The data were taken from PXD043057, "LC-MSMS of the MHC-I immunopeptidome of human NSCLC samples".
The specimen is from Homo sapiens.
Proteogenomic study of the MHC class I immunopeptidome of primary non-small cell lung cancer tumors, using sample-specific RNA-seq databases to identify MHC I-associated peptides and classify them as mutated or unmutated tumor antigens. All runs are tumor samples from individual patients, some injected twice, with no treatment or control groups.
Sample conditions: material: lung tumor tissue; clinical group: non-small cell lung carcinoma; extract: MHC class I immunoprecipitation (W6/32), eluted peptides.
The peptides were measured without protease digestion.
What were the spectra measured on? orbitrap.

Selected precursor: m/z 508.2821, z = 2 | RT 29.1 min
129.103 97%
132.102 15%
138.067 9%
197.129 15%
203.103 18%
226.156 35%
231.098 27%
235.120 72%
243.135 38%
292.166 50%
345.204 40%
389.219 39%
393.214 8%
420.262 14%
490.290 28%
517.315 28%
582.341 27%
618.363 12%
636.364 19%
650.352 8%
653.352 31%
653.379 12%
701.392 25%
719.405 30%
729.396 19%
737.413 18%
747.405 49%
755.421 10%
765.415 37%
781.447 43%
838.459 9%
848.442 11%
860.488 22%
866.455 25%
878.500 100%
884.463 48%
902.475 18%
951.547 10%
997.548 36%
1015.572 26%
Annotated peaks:
* 132.102 = y1 +L
* 490.290 = y4 +KTE
* 653.352 = y5 +Y
* 781.447 = y6 +K
* 878.500 = y7 +P
* 235.120 = b2 +HP
* 755.421 = b6
* 884.463 = b7 +E
* 243.135 = y2-H2O
* 860.488 = y7-H2O
* 345.204 = b3-H2O
* 636.364 = b5-H2O
* 737.413 = b6-H2O
* 866.455 = b7-H2O
* 203.103 = internal-TE-CO
* 226.156 = internal-PK
* 231.098 = internal-TE
* 292.166 = internal-KY
* 389.219 = internal-PKY
* 393.214 = internal-YKT
* 420.262 = internal-KYK
* 517.315 = internal-PKYK
* 618.363 = internal-PKYKT
* 747.405 = internal-PKYKTE
Candidates:
#1 HPKYKTEL - 99%
Mods: none
Formula: C47H74N12O13
Calculated mass: 1014.5498 Da
Matched intensity: 67%
Observed mass: 1014.550 Da
Order taken from the database: K5-T6